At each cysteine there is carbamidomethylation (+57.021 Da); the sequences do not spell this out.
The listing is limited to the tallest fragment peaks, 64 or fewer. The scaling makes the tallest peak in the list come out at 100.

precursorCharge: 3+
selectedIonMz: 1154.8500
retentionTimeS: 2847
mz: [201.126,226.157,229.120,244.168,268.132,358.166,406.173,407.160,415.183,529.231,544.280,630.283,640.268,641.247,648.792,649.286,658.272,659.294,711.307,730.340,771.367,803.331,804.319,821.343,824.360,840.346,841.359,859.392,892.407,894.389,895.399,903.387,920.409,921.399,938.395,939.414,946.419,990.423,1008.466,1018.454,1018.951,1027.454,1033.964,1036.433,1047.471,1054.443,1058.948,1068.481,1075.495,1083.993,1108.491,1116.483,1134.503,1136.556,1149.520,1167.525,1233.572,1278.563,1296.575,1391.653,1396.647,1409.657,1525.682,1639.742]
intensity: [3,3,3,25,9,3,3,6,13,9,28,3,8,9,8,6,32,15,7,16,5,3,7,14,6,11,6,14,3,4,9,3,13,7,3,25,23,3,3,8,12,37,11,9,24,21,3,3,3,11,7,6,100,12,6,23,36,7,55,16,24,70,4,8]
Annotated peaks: y12+ (1134.503); b12+ (1409.657); b11+ (1296.575); y20++ (1027.454); y13+ (1233.572); int PSTENE (658.272); y6+ (544.280); b8+ (939.414); y2+ (244.168); y11+ (1047.471); y14+ (1396.647); y10+ (946.419); b10+ (1167.525); b9+ (1054.443); y8+ (730.340); b12-H2O+ (1391.653); y9+ (859.392); int PSTE (415.183); y20-NH3++ (1018.951); b18++ (1033.964); y21++ (1083.993); b7+ (840.346); b9-H2O+ (1036.433); int PSTEN (529.231); y16+ (1639.742); b11++ (648.792); y20-H2O++ (1018.454); b8-H2O+ (921.399); b11-H2O+ (1278.563); b6+ (711.307); int NEY (407.160); b10-H2O+ (1149.520); y12-H2O+ (1116.483); y15+ (1525.682); b2+ (229.120); y2-H2O+ (226.157); y21-NH3++ (1075.495); b3+ (358.166); a2+ (201.126)
Possible sequences:
  EVESHEEVDLELPSTENEYVSTSEADGGGEPK, probability 99%
Elemental formula: C144H220N36O63
Calculated mass: 3461.5118 Da
Precursor mass error: +4.7 ppm
Bond coverage: 20 of 31
Residues whose order the peaks leave open: E1-V2, S4-E6, P13-E16, A25-D26, G27-E30, P31-K32

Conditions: The sample under study is from Homo sapiens. Precursor fragmentation: HCD.